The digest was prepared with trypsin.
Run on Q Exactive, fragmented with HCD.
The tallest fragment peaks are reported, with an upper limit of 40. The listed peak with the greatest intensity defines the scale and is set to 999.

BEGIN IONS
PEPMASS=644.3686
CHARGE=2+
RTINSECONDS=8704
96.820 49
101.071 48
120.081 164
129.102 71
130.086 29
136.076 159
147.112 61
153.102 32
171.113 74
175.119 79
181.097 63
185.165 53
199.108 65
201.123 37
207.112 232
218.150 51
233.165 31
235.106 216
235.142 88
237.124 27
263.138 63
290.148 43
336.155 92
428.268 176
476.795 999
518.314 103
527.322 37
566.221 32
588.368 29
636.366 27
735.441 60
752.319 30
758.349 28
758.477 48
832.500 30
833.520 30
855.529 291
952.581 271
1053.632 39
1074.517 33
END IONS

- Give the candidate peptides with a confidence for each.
  SFTPPGITVAVAK, 99%

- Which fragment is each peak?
  F immonium (120.081), y1-18 (129.102), y1-17 (130.086), y1 (147.112), internal-GI (171.113), internal-TP-18 (181.097), internal-TP (199.108), y2-17 (201.123), a2 (207.112), y2 (218.150), b2 (235.106), b3 (336.155), y9^2+ (428.268), y10^2+ (476.795), y11-18^2+ (518.314), y11^2+ (527.322), y6 (588.368), y8 (758.477), y9 (855.529), y10 (952.581), y11 (1053.632)

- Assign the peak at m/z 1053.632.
  m/z 1053.632 represents y11, namely the last 11 residues (TPPGITVAVAK), charge 1+.

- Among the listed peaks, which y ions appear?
  y1, y2, y6, y8, y9, y10 and y11.